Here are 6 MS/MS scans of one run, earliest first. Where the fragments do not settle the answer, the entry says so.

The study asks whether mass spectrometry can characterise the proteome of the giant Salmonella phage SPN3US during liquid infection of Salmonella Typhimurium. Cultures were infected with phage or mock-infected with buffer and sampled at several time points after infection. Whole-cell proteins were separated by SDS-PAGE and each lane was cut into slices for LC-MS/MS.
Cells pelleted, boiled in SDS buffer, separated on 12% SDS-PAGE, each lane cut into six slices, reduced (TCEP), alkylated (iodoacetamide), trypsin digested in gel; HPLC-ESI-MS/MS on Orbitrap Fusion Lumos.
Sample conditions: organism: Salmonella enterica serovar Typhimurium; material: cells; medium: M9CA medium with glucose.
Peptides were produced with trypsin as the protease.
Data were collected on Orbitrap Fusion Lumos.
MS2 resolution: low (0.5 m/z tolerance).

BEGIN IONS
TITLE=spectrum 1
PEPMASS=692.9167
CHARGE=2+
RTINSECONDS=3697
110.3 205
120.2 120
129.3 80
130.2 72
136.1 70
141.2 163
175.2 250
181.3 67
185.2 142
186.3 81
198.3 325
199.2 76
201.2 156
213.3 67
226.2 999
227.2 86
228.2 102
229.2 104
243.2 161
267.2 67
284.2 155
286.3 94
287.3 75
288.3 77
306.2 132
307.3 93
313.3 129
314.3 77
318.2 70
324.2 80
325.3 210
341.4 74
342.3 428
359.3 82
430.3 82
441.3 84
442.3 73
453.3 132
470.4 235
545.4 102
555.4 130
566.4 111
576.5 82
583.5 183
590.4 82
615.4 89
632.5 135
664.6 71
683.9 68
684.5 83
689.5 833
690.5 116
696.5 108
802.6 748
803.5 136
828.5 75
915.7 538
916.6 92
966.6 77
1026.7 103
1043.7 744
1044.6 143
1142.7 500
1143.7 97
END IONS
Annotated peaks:
ion	m/z
b2-NH3	226.2
y7	689.5
y8	802.6
y10	1043.7
y9	915.7
y11	1142.7
b3	342.3
y1	175.2
b4	470.4
b3-NH3	325.3
b5	583.5
b2	243.2
y10 isotope	1044.6
y8 isotope	803.5
y6	632.5
b4-NH3	453.3
a5	555.4
y7 isotope	690.5
b5-NH3	566.4
b6	696.5
y10-NH3	1026.7
y5	545.4
y11 isotope	1143.7
y9 isotope	916.6
b3-H2O	324.2
b10-H2O	966.6
y2	288.3
y12^2+	664.6
prec-H2O^2+	683.9
Sequences that fit:
* GK[Carbamidomethyl]VQLLGSGSILR (prob. 65%)
* [Carbamidomethyl]-GKVQLLGSGSILR (prob. 10%)

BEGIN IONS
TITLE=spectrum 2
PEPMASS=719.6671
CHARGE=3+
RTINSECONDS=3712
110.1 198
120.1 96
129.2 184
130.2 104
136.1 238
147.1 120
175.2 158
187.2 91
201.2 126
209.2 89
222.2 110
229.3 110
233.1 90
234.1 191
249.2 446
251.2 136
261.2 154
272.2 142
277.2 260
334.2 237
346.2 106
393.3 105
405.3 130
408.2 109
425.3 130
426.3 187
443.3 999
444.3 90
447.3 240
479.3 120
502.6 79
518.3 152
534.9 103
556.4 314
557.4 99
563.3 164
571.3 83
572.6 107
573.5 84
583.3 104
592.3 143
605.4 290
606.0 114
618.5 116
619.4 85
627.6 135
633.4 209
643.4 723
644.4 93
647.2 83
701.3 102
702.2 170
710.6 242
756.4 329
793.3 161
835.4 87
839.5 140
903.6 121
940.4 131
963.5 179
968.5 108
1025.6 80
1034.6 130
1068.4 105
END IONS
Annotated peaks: -
Sequences that fit: no peptide assigned

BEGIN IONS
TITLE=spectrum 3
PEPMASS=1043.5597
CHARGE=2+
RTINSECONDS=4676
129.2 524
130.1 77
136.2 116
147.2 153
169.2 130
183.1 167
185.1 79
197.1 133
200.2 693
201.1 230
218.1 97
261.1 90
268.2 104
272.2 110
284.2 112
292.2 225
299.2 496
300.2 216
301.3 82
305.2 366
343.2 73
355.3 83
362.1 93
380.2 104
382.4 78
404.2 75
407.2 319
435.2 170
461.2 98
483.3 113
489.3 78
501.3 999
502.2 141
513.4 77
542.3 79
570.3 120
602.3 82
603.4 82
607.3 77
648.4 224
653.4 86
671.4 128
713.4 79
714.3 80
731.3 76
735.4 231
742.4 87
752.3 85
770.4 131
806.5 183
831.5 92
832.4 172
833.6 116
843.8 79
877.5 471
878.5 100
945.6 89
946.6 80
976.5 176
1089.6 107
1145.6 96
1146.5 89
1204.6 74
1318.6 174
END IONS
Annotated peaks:
ion	m/z
b2	200.2
y1-H2O	129.2
b3	299.2
y7	832.4
b2-NH3	183.1
y1	147.2
y7 isotope	833.6
y10	1145.6
y2	261.1
y8	945.6
y6-NH3	714.3
y4	489.3
y6	731.3
Sequences that fit:
* AQVINTNSLSLLTQNN[Deamidated]LNK (prob. 55%)
* AQVINTNSLSLITQNN[Deamidated]INK (prob. 25%)
* AQVINTNSLSLITQNNIN[Deamidated]K (prob. 10%)

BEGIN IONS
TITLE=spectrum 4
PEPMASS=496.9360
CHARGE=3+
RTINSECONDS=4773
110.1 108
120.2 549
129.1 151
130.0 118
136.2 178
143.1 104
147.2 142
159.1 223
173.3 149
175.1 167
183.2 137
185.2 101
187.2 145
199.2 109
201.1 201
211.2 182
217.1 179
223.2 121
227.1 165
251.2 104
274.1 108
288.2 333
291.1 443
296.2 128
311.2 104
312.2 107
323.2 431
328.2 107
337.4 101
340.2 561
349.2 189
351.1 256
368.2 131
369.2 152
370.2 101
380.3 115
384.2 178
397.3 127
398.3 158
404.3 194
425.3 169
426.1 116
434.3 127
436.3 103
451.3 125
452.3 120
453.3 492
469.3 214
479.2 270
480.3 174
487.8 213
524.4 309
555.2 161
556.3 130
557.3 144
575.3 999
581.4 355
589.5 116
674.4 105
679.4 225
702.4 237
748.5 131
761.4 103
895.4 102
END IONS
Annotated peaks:
ion	m/z
y5	575.3
b3	340.2
F immonium	120.2
b4	453.3
b6^2+	291.1
b6	581.4
y5^2+	288.2
b5	524.4
y3	349.2
b2	211.2
a4	425.3
y3^2+	175.1
y1-H2O	129.1
y1	147.2
a2	183.2
a3	312.2
y6	674.4
y7	761.4
Sequences that fit:
* [Delta:H(2)C(2)]-IAELAGFSVPETTK (prob. 90%)
Modified residues: an acetaldehyde adduct on the N-terminus
Bonds covered: 10 of 13
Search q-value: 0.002
Order not shown by the fragments: I1-A2, P10-E11

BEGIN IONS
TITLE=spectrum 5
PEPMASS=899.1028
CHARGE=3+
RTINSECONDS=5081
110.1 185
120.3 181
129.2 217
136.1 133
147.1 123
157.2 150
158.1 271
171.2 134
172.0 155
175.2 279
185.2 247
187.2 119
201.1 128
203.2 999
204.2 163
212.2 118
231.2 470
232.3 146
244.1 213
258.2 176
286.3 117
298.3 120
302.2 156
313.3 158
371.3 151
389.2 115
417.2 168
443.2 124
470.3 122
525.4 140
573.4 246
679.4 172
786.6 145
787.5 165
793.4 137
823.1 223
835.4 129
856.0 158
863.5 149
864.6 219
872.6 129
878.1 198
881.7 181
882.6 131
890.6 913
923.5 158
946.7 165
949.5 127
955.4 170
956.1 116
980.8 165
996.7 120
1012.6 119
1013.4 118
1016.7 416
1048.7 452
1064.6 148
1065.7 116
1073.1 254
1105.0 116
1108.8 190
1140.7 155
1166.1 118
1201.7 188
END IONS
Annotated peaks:
ion	m/z
a2	203.2
b2	231.2
y1	175.2
y1-NH3	158.1
H immonium	110.1
y15^2+	881.7
F immonium	120.3
y6	679.4
y16^2+	955.4
b4	417.2
b8	787.5
b3	302.2
y1-H2O	157.2
y8	863.5
Y immonium	136.1
b5-H2O	470.3
y17^2+	1012.6
y3-NH3	286.3
y19^2+	1105.0
Sequences that fit:
* MVADALADFSREEHLM[Oxidation]ALNYVAGR (prob. 99%)
Modified residues: oxidation on M16
Molecular formula: C116H183N33O37S2
Bonds covered: 10 of 23
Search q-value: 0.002
Specificity: one end was not made by the enzyme
Order not shown by the fragments: M1-V2, L6-A7, S10-M16, A17-L18, N19-G23

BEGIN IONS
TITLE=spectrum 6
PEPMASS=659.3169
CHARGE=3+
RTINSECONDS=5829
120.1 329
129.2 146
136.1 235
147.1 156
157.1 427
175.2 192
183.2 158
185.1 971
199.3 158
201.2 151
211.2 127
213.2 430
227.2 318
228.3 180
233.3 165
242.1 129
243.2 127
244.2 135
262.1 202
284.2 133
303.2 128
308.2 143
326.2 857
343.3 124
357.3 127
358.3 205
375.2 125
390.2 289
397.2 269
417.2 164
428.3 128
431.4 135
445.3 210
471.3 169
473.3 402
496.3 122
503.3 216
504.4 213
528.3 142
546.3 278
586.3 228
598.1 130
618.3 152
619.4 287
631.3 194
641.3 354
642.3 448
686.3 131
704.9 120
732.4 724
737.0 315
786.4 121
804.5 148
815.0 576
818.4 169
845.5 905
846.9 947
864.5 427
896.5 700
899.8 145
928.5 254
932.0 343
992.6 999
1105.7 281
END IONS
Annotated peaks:
ion	m/z
y9	992.6
b2	185.1
y15^2+	846.9
y7	732.4
y16^2+	896.5
a2 or y1-H2O	157.1
y17^2+	932.0
y13^2+	737.0
y4	390.2
Y immonium	136.1
y5	503.3
y1	175.2
y14^2+	818.4
y6	618.3
b3	284.2
y12^2+	686.3
Sequences that fit:
* LAVGYTLDELM[Oxidation]NDITGGR, carrying a sodium ion in place of a proton (+21.982 Da) at an undetermined site (prob. 90%)